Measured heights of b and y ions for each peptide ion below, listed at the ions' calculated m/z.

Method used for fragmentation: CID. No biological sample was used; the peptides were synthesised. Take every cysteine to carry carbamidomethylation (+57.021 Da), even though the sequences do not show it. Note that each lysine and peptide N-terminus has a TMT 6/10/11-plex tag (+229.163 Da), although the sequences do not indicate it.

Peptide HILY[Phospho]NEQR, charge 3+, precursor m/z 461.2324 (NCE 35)
175.119 21% = y1;
184.118 2% = b1++;
216.614 4% = y3++;
240.660 6% = b2++;
273.635 4% = y4++;
297.202 10% = b3++;
303.178 43% = y2;
367.229 60% = b1;
395.150 4% = y5++;
418.717 56% = b4++;
432.220 25% = y3;
451.692 100% = y6++;
475.739 15% = b5++;
480.313 73% = b2;
508.234 18% = y7++;
540.260 45% = b6++;
546.263 37% = y4;
593.397 20% = b3;
604.289 19% = b7++;
789.293 57% = y5;
836.427 6% = b4;
902.377 7% = y6

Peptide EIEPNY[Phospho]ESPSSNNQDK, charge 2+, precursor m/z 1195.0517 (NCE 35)
359.213 17% = b1;
376.276 30% = y1;
472.297 29% = b2;
491.303 6% = y2;
601.339 100% = b3;
603.302 2% = y9++;
619.361 6% = y3;
698.392 3% = b4;
733.404 11% = y4;
812.435 11% = b5;
846.359 2% = y12++;
847.447 11% = y5;
894.886 8% = y13++;
934.479 19% = y6;
959.407 2% = y14++;
1021.511 9% = y7;
1055.465 12% = b6;
1118.564 70% = y8;
1184.507 12% = b7;
1205.596 33% = y9;
1271.539 12% = b8;
1334.639 11% = y10;
1368.592 2% = b9;
1455.624 3% = b10;
1542.656 2% = b11;
1577.668 8% = y11;
1656.699 6% = b12;
1691.711 13% = y12;
1770.742 14% = b13;
1788.764 62% = y13;
1898.801 7% = b14;
1917.807 5% = y14

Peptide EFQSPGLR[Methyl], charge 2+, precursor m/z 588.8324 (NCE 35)
189.135 32% = y1;
228.650 2% = y4++;
302.219 3% = y2;
359.213 65% = b1;
409.730 2% = y7++;
456.293 40% = y4;
506.281 57% = b2;
543.325 40% = y5;
634.340 63% = b3;
671.383 25% = y6;
721.372 100% = b4;
818.425 83% = b5;
875.446 60% = b6;
988.530 79% = b7

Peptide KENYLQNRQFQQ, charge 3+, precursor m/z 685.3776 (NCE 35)
294.218 6% = b1++;
358.739 31% = b2++;
415.760 39% = b3++;
474.736 3% = y7++;
497.292 58% = b4++;
531.278 3% = y8++;
553.834 44% = b5++;
587.428 6% = b1;
612.810 8% = y9++;
617.863 56% = b6++;
669.831 8% = y10++;
674.885 53% = b7++;
706.363 11% = y5;
716.471 6% = b2;
752.935 36% = b8++;
816.965 28% = b9++;
820.406 22% = y6;
830.514 6% = b3;
890.499 67% = b10++;
948.465 100% = y7;
954.528 92% = b11++;
993.577 6% = b4;
1061.549 17% = y8;
1106.661 6% = b5;
1224.612 8% = y9;
1338.655 8% = y10

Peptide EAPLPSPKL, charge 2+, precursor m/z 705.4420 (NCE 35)
385.752 5% = y5++;
430.250 94% = b2;
489.360 3% = y2;
490.821 1% = y7++;
527.303 9% = b3;
586.413 45% = y3;
639.895 23% = b8++;
640.387 74% = b4;
673.445 14% = y4;
737.440 1% = b5;
770.497 81% = y5;
824.472 14% = b6;
883.581 4% = y6;
980.634 100% = y7

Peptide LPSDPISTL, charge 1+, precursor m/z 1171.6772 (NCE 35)
343.254 5% = b1;
527.339 3% = b3;
530.318 5% = y5;
642.366 100% = b4;
732.377 3% = y7;
829.430 25% = y8;
852.503 12% = b6;
939.535 5% = b7;
1040.583 21% = b8

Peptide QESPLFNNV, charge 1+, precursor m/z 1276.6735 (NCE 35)
358.229 9% = b1;
487.271 67% = b2;
574.303 100% = b3;
671.356 7% = b4;
703.377 22% = y6;
784.440 76% = b5;
790.409 7% = y7;
931.509 80% = b6;
1045.552 37% = b7;
1159.594 22% = b8

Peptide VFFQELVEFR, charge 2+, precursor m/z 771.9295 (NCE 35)
322.187 70% = y2;
329.239 35% = b1;
332.195 1% = y5++;
451.230 10% = y3;
476.307 19% = b2;
550.298 6% = y4;
623.375 24% = b3;
663.382 40% = y5;
751.434 23% = b4;
792.425 4% = y6;
880.477 50% = b5;
920.484 14% = y7;
993.561 41% = b6;
1067.552 30% = y8;
1092.629 30% = b7;
1214.620 73% = y9;
1221.672 100% = b8;
1368.740 12% = b9

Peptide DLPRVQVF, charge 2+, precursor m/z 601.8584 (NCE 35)
265.155 5% = y2;
345.197 87% = b1;
356.221 22% = b4++;
393.213 1% = y3;
405.755 6% = b5++;
458.281 39% = b2;
469.785 82% = b6++;
519.319 83% = b7++;
555.334 6% = b3;
648.383 2% = y5;
711.435 7% = b4;
745.436 37% = y6;
810.503 2% = b5;
858.520 100% = y7;
938.562 7% = b6;
1037.630 3% = b7

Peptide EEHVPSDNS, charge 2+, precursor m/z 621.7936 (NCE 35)
359.213 3% = b1;
362.695 2% = b4++;
422.152 1% = y4;
454.737 2% = b6++;
488.255 5% = b2;
512.251 21% = b7++;
519.205 72% = y5;
569.272 19% = b8++;
625.314 7% = b3;
724.383 100% = b4;
1023.494 1% = b7